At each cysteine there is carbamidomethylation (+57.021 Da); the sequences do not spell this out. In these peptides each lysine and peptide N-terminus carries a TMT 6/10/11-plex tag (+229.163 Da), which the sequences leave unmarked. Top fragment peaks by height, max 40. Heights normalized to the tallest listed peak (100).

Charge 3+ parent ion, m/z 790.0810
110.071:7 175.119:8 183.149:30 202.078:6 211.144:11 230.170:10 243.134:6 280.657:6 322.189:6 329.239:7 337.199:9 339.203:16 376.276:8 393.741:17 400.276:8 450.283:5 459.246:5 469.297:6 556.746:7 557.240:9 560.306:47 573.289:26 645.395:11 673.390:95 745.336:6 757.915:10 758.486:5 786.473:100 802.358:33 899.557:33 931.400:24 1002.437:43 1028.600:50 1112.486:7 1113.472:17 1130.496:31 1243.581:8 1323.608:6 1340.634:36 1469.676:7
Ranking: {"VACIIIEPIQAEGGDNHFR": "99%"}
Modifications: only the fixed ones
Calculated mass: 2367.2208 Da
Mass error: +0.2 ppm
Bonds covered: 17 of 18
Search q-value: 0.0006
Observed mass: 2367.221 Da
Order not shown by the fragments: G14-D15
Peak assignments: [(175.119, "y1"), (322.189, "y2"), (459.246, "y3"), (573.289, "y4"), (745.336, "y6"), (802.358, "y7"), (931.400, "y8"), (1002.437, "y9"), (1130.496, "y10"), (1243.581, "y11"), (1340.634, "y12"), (1469.676, "y13"), (329.239, "b1"), (400.276, "b2"), (560.306, "b3"), (673.390, "b4"), (786.473, "b5"), (899.557, "b6"), (1028.600, "b7"), (1112.486, "y10-H2O"), (1113.472, "y10-NH3"), (556.746, "y10-H2O^2"), (557.240, "y10-NH3^2"), (1323.608, "y12-NH3"), (645.395, "a4"), (183.149, "internal PI-CO"), (211.144, "internal PI"), (243.134, "internal IE"), (339.203, "internal PIQ"), (110.071, "imm H"), (230.170, "intact tag")]

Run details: The specimen is from Chryseobacterium sp. P567. Sample details: strain: WX1; material: cells; time: 24 h; medium: doxycycline degradation medium. Peptides were produced with trypsin as the protease. The instrument was Orbitrap Exploris 480, and the fragmentation method was HCD.